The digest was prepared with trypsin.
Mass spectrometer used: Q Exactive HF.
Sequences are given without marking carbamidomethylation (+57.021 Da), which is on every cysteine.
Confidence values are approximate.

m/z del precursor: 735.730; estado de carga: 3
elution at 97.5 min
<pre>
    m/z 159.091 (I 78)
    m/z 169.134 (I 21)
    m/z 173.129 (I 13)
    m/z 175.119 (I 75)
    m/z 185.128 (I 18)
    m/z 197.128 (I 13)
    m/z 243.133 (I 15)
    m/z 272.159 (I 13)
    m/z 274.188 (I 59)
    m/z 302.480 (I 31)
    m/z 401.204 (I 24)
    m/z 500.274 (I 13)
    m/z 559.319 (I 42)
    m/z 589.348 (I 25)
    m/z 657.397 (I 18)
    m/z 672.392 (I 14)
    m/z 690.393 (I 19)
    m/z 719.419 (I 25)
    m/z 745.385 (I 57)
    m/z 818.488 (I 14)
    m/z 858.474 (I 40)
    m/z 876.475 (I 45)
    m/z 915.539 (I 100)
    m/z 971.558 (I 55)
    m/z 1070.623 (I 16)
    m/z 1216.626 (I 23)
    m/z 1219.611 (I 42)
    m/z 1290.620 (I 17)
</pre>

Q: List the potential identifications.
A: RAYVVTWIDDAPVGVFLQR
Est. probability: 0.99
Also possible: none in contention

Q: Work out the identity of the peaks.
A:
159.09  immonium W
169.13  int PV-CO
175.12  y1
197.13  int PV
589.35  b5
690.39  b6
719.42  y6
818.49  y7
876.48  b7
915.54  y8
1216.63  y11
1219.61  b10